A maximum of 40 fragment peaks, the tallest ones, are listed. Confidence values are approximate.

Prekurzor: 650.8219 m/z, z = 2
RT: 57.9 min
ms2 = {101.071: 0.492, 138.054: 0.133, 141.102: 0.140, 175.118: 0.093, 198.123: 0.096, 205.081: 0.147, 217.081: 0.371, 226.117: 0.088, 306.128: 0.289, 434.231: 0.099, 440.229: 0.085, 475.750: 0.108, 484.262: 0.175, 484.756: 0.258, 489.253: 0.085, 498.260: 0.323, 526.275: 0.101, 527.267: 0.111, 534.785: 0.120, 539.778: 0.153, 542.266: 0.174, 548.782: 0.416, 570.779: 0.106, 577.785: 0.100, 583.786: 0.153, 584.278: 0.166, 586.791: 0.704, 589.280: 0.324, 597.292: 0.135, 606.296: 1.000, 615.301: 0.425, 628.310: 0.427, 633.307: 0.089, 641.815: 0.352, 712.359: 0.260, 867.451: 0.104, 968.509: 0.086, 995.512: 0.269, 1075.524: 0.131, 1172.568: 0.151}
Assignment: [+57.0215]-APDKDKPSVTDA
ID confidence: 60%
Lower-ranked matches: something unlisted, 40%
Explained peaks: a1 = 101.071, a2 = 198.123, y2 = 205.081, internal-TD = 217.081, b2 = 226.117, y3 = 306.128, b9-H2O(2+) = 489.253, b9(2+) = 498.260, b10-H2O(2+) = 539.778, b10(2+) = 548.782, y11-H2O(2+) = 577.785, y11(2+) = 586.791, y6 = 589.280, b11-H2O(2+) = 597.292, b11(2+) = 606.296, precursor-H2O(2+) = 641.815, b6 = 712.359, b9 = 995.512, y10 = 1075.524, y11 = 1172.568

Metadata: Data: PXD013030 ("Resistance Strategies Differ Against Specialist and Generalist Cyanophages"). Sample conditions: organism: Synechococcus; treatment: cyanophage infection. Digestion: trypsin. Spectra were acquired by HCD fragmentation; the instrument was Q Exactive.